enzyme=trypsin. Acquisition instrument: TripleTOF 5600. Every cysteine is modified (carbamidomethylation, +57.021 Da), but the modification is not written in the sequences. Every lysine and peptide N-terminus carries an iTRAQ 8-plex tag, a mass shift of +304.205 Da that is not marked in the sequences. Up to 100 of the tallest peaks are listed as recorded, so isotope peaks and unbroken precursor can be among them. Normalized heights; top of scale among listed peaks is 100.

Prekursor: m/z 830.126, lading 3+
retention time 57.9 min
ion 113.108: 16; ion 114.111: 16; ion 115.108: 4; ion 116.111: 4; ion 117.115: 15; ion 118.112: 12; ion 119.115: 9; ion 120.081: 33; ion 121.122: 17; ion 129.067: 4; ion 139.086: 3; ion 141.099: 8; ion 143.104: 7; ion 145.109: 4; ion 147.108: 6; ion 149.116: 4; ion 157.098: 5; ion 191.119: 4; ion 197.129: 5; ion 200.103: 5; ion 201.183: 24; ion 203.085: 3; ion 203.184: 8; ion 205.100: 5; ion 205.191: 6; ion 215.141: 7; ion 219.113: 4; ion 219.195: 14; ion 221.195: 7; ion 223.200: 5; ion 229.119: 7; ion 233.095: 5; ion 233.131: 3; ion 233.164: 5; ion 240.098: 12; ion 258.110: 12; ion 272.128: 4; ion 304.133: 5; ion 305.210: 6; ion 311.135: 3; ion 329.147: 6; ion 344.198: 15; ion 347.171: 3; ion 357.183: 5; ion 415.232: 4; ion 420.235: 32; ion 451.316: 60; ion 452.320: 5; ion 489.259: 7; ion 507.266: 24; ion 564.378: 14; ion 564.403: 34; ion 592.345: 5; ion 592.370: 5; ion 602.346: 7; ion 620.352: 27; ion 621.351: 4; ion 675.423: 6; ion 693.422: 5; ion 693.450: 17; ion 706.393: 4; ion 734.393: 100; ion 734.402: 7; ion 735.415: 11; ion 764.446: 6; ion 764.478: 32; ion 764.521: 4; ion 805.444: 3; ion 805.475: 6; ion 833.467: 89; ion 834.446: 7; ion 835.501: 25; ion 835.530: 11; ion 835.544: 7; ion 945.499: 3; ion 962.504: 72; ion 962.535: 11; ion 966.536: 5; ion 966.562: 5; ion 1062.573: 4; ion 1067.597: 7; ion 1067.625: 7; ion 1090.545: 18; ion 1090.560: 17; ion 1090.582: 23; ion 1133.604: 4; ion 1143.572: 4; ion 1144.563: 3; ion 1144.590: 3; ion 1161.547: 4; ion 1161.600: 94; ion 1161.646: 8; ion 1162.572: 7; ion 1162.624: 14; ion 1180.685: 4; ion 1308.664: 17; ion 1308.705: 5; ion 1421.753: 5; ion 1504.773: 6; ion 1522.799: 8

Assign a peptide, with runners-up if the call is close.
DSINVEQAFLTMAAEIK [99%]

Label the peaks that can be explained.
451.316 = y(1), 564.403 = y(2), 693.450 = y(3), 764.478 = y(4), 835.530 = y(5), 966.562 = y(6), 1067.597 = y(7), 1180.685 = y(8), 420.235 = b(1), 507.266 = b(2), 620.352 = b(3), 734.402 = b(4), 833.467 = b(5), 962.504 = b(6), 1090.560 = b(7), 1161.600 = b(8), 1308.664 = b(9), 1421.753 = b(10), 1522.799 = b(11), 675.423 = y(3)-H2O, 489.259 = b(2)-H2O, 602.346 = b(3)-H2O, 1143.572 = b(8)-H2O, 1144.590 = b(8)-NH3, 1504.773 = b(11)-H2O, 1062.573 = a(7), 1133.604 = a(8), 191.119 = AF-CO internal, 200.103 = QA internal, 203.085 = MA internal, 205.100 = TM-CO internal, 219.113 = AF internal, 229.119 = VE internal, 233.095 = TM internal, 304.133 = TMA internal, 347.171 = QAF internal, 305.210 = intact tag, 113.108 = reporter, 114.111 = reporter, 115.108 = reporter, 116.111 = reporter, 117.115 = reporter, 118.112 = reporter, 119.115 = reporter, 121.122 = reporter, 452.320 = y(1) 13C, 621.351 = b(3) 13C

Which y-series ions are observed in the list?
y1, y2, y3, y4, y5, y6, y7 and y8.